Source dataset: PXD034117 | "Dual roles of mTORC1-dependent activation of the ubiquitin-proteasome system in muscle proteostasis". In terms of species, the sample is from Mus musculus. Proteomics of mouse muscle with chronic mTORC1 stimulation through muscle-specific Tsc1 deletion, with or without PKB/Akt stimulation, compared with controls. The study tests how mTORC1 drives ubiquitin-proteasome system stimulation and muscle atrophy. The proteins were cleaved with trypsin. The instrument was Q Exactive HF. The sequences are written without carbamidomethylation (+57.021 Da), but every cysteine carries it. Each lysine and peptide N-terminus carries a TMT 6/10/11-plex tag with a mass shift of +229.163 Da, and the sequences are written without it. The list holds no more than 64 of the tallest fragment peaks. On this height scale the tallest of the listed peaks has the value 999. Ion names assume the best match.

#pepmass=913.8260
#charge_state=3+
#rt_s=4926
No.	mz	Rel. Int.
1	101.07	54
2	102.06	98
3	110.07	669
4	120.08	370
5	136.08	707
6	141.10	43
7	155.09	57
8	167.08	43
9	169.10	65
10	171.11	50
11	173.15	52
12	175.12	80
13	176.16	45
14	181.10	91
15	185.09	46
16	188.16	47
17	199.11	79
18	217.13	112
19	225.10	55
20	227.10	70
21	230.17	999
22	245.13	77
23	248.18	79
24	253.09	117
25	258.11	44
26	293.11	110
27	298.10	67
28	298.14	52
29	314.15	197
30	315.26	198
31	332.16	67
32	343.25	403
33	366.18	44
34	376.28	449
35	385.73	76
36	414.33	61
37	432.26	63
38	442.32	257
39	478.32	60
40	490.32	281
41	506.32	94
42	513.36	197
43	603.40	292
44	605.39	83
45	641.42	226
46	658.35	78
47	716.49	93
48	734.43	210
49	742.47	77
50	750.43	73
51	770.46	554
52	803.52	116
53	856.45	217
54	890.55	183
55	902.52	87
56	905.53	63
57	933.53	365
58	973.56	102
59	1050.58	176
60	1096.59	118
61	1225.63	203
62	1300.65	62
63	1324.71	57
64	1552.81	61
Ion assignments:
y1	376.28
y2	490.32
y3	603.40
y4	716.49
y5	803.52
y6	890.55
y7	1050.58
b1	343.25
b2	442.32
b3	513.36
b4	641.42
b5	770.46
b6	933.53
b7	1096.59
b8	1225.63
b9	1324.71
b11	1552.81
a1	315.26
a2	414.33
a5	742.47
a6	905.53
int. VA	171.11
int. DH-CO	225.10
int. DH	253.09
int. QE	258.11
int. EY	293.11
int. HC	298.10
int. LDH	366.18
imm. Q	101.07
imm. E	102.06
imm. H	110.07
imm. Y	136.08
cleaved tag	230.17
Proposed peptide: LVAQEYYEVLDHCSSILNK, probability 99%
Elemental formula: C117[13C]8H197N27[15N]2O37S; Precursor mass error: +7.5 ppm; Matched intensity: 72%; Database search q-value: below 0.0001; Observed mass: 2738.456 Da